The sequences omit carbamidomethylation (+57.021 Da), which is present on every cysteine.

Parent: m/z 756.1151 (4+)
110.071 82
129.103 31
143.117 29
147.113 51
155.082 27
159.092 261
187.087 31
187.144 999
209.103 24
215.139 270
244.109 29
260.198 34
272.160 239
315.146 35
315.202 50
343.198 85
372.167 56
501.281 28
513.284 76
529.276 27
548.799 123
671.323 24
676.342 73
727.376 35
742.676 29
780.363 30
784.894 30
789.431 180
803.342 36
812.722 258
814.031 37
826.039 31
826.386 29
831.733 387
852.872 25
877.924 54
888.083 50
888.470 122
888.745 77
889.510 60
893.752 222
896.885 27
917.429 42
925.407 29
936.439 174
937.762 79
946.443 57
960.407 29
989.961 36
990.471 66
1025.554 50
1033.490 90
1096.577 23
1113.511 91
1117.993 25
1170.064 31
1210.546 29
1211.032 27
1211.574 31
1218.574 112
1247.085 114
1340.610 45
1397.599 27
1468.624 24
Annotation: 147.113 = y1, 260.198 = y2, 676.342 = y5, 789.431 = y6, 1025.554 = y8, 513.284 = y8++, 1096.577 = y9, 548.799 = y9++, 727.376 = y12++, 784.894 = y13++, 877.924 = y14++, 946.443 = y15++, 989.961 = y16++, 1033.490 = y17++, 1113.511 = y18++, 742.676 = y18+++, 1170.064 = y19++, 780.363 = y19+++, 1218.574 = y20++, 812.722 = y20+++, 1247.085 = y21++, 831.733 = y21+++, 893.752 = y22+++, 917.429 = y23+++, 936.439 = y24+++, 215.139 = b2, 272.160 = b3, 343.198 = b4, 529.276 = b5, 129.103 = y1-H2O, 187.144 = a2, 315.202 = a4, 501.281 = a5, 155.082 = internal GP, 209.103 = internal AH, 244.109 = internal WG, 315.146 = internal GAW, 372.167 = internal GAWG, 110.071 = imm H, 159.092 = imm W, 990.471 = y16++ iso1
Best hit: TLGAWGPLCSSHWDIEDAHVLCQQLK, confident
Formula: C133H201N37O40S2; Calculated mass: 3020.4273 Da; Precursor mass error: +1.3 ppm; Explained intensity: 84%; Backbone bonds with an ion: 19 of 25; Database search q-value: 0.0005; Species: Rattus norvegicus; Residues whose order the peaks leave open: T1-L2, I15-D17, H19-V20, C22-Q24

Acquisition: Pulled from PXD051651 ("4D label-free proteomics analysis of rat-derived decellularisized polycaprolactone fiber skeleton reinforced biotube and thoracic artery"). Species of origin: Rattus norvegicus. Decellularized scaffolds trypsin-digested; peptides separated on EASY-nLC 1000 nano-UHPLC, NSI ionization, analysed label-free (4D) on Orbitrap Exploris 480. Sample conditions: material: decellularized polycaprolactone fiber reinforced biotube. Enzymatic digestion was performed using trypsin. Fragmentation | HCD.